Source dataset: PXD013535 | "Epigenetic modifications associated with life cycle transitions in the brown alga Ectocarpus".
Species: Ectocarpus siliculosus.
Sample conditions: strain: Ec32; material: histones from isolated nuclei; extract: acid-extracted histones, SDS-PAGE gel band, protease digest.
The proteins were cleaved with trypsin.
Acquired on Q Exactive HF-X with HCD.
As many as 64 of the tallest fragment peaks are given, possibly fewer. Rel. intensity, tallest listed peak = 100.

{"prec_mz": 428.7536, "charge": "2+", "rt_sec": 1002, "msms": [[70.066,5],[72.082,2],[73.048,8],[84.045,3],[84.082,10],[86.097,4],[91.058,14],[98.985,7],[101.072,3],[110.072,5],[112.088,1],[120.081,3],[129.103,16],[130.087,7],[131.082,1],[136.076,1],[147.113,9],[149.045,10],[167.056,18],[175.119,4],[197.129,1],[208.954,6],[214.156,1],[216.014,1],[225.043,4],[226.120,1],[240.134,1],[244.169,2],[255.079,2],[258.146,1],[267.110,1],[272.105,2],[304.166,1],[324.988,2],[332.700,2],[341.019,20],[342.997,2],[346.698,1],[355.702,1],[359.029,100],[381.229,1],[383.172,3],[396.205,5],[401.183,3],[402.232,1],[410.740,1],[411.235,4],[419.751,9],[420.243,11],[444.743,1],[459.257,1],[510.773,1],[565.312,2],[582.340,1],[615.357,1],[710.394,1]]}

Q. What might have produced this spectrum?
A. QLRPSQK [99%]

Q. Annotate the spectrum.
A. y1-H2O = 129.10 | precursor-NH3^2 = 420.24 | imm(K-NH3) = 84.08 | y1 = 147.11 | precursor-H2O^2 = 419.75 | y1-NH3 = 130.09 | imm(P) = 70.07 | imm(L/I) = 86.10 | a1 = 101.07 | imm(Q-NH3) = 84.05 | b5-NH3 = 565.31 | b5 = 582.34 | b6^2 = 355.70 | b6-H2O^2 = 346.70 | a2 = 214.16 | imm(R-NH3) = 112.09 | b3-NH3 = 381.23 | y5 = 615.36 | b6 = 710.39 | y2-NH3 = 258.15 | y4 = 459.26